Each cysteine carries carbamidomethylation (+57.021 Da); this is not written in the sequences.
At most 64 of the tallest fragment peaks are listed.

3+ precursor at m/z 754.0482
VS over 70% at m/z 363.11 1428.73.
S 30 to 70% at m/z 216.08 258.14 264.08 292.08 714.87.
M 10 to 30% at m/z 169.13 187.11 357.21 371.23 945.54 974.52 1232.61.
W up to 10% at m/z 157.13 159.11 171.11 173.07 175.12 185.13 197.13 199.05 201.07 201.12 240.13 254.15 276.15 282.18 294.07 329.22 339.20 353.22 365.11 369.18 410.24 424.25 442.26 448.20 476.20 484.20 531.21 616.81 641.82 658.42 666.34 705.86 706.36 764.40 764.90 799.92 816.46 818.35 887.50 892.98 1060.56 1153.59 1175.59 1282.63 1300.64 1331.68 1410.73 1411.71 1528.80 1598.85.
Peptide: CMAISVAVPVGDDTADRLIEK [99%]
PTMs: only the fixed ones
Molecular formula: C95H162N26O33S2
Monoisotopic mass: 2259.1239 Da
Error: -0.5 ppm
Bond coverage: 13 of 20
Organism: Ruegeria pomeroyi
Neutral mass: 2259.123 Da
Residues the ladder does not order: C1-M2, S5-V6, T14-D16, R17-I19, E20-K21
Annotation: 157.13 (AI-CO internal), 159.11 (SV-CO internal), 169.13 (VP-CO internal), 171.11 (VA internal), 185.13 (AI internal), 187.11 (SV internal), 197.13 (VP internal), 201.12 (IS internal), 254.15 (PVG internal), 258.14 (y2-H2O), 264.08 (a2), 276.15 (y2), 292.08 (b2), 353.22 (VPVG internal), 357.21 (SVAV internal), 363.11 (b3), 369.18 (PVGD internal), 371.23 (y3-H2O), 448.20 (a4), 476.20 (b4), 484.20 (PVGDD internal), 616.81 (y11²⁺), 658.42 (y5), 666.34 (y12²⁺), 705.86 (y13-H2O²⁺), 706.36 (y13-NH3²⁺), 714.87 (y13²⁺), 764.40 (y14²⁺), 764.90 (y14²⁺+i), 799.92 (y15²⁺), 892.98 (y17²⁺), 945.54 (y8), 1060.56 (y9), 1175.59 (y10), 1232.61 (y11), 1331.68 (y12), 1410.73 (y13-H2O), 1411.71 (y13-NH3), 1428.73 (y13), 1598.85 (y15)

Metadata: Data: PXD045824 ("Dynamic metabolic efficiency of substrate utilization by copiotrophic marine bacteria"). The study's record names Alteromonas macleodii and Ruegeria pomeroyi DSS-3. The sample: strain: DSS-3; material: cells; medium: acetate. Protease used: trypsin. MS instrument: Orbitrap Fusion.